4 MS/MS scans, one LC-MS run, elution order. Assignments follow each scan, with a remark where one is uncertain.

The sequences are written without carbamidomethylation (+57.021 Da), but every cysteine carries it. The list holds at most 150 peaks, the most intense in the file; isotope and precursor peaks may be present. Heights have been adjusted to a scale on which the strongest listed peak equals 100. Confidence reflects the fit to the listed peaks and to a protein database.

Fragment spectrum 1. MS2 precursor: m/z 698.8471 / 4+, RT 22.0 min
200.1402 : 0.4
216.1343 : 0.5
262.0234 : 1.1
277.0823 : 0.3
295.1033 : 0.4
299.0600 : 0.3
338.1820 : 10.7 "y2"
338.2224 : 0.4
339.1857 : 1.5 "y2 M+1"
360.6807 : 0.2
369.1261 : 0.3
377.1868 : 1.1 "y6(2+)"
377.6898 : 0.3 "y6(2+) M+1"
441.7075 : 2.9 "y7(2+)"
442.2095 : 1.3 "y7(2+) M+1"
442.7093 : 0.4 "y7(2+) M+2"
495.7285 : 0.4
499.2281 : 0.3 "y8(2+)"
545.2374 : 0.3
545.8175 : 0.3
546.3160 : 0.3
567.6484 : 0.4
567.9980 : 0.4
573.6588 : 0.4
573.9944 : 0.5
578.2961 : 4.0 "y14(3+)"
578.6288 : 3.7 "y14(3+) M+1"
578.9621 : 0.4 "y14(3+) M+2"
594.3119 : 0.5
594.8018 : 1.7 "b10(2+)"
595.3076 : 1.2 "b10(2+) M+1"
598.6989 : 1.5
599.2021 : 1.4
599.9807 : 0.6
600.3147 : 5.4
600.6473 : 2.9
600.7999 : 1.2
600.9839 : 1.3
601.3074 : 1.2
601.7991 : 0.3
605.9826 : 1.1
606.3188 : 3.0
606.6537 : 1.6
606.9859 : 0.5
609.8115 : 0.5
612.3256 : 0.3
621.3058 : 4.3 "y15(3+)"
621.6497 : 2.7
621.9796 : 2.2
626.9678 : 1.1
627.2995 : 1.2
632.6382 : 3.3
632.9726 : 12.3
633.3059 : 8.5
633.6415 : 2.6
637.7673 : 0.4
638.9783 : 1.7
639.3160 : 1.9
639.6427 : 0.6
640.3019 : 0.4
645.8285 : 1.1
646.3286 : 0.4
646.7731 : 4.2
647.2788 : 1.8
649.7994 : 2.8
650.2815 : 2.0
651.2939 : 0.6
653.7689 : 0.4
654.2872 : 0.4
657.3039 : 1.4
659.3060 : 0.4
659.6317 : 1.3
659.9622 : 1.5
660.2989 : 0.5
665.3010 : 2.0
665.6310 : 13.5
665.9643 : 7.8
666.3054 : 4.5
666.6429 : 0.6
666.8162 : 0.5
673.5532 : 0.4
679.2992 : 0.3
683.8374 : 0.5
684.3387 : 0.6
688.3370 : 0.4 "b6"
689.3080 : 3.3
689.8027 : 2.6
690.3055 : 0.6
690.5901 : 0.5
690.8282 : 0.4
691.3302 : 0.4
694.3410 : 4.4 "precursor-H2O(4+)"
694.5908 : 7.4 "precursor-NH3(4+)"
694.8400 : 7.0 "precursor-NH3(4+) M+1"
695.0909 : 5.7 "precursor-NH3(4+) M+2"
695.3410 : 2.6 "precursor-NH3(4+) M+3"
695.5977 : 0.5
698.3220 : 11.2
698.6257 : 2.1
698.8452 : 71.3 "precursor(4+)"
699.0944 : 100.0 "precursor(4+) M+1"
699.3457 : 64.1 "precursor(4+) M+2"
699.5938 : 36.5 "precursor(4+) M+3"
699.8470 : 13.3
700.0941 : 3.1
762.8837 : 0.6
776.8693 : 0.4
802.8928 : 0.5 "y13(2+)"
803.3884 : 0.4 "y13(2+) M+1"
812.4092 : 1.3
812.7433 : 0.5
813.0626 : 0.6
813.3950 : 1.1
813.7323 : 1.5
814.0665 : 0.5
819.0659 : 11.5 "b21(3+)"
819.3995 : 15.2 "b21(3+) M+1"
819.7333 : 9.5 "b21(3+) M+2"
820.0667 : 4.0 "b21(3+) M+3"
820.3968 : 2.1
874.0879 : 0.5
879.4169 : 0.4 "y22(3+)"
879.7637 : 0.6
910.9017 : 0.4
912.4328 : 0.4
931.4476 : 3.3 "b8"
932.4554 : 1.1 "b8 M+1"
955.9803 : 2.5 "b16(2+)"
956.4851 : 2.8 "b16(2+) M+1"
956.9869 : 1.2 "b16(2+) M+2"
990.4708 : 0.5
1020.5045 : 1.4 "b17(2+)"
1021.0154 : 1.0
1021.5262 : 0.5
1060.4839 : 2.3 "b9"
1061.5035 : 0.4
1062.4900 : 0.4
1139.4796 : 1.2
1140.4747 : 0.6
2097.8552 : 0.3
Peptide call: RSDSELKDEKPKRPEDESGRDYR, probability 90%

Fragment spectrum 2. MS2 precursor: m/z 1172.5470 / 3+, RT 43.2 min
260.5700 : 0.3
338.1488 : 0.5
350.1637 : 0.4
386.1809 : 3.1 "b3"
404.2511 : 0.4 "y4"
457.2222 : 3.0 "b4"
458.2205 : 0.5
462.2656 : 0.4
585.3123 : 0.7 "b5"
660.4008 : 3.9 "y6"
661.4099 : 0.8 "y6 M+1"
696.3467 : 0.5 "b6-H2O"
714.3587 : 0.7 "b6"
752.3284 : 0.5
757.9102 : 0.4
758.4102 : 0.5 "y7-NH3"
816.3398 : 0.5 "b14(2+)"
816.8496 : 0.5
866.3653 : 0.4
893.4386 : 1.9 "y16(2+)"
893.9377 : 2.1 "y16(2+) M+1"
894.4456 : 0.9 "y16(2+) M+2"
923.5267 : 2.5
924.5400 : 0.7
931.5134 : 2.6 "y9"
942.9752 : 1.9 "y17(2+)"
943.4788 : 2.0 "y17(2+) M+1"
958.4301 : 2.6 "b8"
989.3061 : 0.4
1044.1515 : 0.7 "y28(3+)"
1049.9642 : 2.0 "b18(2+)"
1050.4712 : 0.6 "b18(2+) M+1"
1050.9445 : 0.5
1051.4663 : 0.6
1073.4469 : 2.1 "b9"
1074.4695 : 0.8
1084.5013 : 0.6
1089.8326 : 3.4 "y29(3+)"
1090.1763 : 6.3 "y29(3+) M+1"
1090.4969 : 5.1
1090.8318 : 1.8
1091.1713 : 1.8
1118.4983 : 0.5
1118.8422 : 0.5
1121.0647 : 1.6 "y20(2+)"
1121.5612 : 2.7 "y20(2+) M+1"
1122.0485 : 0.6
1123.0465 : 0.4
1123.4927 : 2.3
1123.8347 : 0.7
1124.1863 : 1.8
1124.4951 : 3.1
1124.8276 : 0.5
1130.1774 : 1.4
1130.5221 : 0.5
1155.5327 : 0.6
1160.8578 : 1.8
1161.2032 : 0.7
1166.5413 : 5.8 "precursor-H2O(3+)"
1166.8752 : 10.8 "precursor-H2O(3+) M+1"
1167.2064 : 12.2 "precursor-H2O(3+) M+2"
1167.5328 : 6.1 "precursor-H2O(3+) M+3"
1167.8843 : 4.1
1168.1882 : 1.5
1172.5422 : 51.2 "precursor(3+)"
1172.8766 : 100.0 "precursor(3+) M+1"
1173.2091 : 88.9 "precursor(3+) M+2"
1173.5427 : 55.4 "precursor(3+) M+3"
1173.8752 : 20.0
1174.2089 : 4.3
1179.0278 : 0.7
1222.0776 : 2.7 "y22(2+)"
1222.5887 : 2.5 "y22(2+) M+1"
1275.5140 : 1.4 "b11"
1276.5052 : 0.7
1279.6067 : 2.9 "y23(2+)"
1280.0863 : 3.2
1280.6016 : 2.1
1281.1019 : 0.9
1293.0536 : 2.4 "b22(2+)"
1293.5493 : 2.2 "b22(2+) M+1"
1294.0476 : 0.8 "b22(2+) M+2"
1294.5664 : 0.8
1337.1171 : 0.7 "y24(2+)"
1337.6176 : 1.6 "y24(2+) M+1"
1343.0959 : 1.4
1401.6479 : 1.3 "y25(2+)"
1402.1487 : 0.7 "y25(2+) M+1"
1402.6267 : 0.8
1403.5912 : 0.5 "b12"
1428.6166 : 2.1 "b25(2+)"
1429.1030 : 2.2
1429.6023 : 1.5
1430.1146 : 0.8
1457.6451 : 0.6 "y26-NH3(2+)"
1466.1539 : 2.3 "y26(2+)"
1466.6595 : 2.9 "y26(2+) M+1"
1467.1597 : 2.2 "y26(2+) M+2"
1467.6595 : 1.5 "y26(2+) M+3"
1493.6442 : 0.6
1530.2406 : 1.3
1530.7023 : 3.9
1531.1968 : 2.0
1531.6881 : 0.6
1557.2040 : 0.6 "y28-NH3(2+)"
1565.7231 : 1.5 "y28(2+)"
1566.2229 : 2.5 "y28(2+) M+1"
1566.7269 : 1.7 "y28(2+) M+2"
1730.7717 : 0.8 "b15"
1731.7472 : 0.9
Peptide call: FTHAKEEDDSDQVEVPRDQENDVGDKQSAVK, probability 99%

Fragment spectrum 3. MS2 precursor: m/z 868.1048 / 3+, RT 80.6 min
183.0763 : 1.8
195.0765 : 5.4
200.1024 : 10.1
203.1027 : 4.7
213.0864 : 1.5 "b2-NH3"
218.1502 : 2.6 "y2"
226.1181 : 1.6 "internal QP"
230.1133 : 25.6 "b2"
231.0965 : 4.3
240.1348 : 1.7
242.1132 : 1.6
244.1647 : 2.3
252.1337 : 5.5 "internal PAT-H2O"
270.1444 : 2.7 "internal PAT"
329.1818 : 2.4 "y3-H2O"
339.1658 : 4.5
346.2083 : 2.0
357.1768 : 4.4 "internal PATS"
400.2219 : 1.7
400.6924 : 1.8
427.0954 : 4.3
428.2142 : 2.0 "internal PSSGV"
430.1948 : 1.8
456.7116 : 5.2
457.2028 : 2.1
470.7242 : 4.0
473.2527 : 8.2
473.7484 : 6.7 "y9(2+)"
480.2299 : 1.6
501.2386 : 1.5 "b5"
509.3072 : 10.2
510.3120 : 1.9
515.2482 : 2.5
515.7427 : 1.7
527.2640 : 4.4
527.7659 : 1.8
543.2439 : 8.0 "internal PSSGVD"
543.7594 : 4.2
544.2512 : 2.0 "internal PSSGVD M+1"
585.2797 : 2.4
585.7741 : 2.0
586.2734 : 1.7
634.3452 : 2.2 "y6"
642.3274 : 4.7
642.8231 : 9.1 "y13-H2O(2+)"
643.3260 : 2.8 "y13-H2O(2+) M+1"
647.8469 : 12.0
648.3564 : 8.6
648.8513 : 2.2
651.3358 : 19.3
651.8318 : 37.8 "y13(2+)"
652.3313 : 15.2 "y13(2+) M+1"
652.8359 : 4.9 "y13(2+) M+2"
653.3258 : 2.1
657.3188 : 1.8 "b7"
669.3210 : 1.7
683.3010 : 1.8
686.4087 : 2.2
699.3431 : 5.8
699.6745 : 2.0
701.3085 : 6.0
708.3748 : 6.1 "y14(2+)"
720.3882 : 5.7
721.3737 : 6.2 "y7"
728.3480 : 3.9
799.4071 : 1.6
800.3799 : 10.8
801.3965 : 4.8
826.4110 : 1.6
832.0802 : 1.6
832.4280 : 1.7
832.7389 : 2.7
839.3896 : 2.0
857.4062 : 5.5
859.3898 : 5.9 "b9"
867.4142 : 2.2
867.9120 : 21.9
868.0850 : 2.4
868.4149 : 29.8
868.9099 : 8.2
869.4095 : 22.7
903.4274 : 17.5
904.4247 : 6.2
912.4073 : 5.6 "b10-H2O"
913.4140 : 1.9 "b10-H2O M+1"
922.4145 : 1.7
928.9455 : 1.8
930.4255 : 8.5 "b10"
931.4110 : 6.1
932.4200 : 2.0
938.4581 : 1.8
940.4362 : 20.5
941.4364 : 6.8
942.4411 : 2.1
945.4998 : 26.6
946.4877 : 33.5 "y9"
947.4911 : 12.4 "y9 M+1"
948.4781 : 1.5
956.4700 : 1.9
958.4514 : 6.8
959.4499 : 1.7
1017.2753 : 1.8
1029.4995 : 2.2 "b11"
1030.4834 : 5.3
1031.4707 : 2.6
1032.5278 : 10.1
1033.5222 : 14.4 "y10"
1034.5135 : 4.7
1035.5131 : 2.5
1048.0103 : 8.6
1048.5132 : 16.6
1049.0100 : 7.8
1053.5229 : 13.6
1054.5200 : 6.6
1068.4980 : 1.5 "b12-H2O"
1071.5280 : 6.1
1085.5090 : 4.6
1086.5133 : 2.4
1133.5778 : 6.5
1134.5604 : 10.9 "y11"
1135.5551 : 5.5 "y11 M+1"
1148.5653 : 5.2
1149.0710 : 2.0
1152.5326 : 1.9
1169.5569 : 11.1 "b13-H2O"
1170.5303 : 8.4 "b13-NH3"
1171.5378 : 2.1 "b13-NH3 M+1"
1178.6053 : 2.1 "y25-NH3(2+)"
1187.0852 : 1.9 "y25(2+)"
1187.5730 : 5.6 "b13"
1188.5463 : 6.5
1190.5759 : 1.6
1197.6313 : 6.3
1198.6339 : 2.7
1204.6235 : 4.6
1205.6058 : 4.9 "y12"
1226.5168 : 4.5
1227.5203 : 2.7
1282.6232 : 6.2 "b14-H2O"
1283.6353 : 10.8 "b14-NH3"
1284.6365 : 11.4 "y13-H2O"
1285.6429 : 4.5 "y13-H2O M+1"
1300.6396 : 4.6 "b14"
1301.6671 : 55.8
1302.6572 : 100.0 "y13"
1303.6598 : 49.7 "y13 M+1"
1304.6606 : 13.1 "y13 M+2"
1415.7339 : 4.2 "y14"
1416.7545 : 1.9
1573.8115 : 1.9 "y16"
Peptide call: TQPSSGVDSAVGTLPATSPQSTSVQ(+0.98)AK, probability 55% / TQPSSGVDSAVGTLPATSPQ(+0.98)STSVQAK, probability 45%
The peaks do not settle the modification site.

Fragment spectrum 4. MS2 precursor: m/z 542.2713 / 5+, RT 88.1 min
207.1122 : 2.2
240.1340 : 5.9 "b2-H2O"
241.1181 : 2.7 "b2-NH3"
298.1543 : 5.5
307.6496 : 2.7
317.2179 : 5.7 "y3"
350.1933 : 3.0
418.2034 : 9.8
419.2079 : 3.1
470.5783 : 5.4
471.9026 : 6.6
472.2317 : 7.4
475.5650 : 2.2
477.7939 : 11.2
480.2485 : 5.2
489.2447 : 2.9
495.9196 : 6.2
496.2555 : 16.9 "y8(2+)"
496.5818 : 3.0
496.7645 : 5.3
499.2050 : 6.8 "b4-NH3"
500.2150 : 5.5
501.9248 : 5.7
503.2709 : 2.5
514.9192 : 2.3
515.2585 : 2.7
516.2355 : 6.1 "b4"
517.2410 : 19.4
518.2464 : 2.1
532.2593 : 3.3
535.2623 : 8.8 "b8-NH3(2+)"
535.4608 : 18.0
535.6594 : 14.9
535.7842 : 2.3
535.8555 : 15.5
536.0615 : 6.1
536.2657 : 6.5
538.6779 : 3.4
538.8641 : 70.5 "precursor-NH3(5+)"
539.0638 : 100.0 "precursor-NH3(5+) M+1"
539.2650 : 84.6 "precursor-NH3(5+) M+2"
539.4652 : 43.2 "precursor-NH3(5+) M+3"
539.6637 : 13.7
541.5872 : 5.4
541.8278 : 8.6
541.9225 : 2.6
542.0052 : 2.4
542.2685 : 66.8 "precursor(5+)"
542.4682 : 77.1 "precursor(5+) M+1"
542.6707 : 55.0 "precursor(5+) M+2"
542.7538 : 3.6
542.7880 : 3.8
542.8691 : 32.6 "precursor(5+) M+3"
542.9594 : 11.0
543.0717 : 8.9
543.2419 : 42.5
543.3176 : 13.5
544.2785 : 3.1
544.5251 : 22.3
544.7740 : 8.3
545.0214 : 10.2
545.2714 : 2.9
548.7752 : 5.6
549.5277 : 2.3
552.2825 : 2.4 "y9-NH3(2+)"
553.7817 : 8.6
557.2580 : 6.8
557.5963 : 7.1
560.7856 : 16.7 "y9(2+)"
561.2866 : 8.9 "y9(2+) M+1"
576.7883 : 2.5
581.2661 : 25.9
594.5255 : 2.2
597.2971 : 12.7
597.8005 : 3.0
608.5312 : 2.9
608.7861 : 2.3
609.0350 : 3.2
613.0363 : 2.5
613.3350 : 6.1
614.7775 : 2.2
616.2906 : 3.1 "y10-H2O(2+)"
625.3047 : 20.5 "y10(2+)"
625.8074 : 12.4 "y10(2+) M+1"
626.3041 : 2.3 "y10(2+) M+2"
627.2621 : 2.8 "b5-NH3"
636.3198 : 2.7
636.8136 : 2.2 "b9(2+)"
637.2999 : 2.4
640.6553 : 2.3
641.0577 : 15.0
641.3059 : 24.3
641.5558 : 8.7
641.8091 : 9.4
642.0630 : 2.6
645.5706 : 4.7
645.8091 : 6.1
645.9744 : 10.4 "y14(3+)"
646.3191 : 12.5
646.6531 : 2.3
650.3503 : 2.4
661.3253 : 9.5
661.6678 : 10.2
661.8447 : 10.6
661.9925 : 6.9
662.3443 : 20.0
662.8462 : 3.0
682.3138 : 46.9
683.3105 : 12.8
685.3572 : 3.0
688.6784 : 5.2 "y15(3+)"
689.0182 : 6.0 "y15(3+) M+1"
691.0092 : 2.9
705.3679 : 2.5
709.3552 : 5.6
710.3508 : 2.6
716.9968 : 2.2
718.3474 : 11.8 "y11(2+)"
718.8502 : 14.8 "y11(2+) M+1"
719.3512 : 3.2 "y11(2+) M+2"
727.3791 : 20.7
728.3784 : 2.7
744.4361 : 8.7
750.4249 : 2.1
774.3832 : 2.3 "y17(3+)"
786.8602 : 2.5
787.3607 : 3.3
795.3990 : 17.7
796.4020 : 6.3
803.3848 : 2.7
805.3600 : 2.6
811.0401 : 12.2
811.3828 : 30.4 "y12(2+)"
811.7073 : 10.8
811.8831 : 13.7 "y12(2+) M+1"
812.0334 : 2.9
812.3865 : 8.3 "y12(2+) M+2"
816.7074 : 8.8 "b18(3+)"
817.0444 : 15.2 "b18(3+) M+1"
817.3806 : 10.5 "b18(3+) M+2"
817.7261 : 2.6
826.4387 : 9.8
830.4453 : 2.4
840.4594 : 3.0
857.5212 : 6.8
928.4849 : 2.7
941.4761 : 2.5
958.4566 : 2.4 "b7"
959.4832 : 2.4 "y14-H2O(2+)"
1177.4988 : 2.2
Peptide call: KEEEQKWKWWEEERYPEGIK, probability 99%

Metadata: Source organism: Homo sapiens. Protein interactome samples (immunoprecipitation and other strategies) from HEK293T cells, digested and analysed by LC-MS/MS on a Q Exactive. Experimental condition: strain: HEK293T; material: cells. Enzymatic digestion was performed using trypsin. Fragmented by HCD.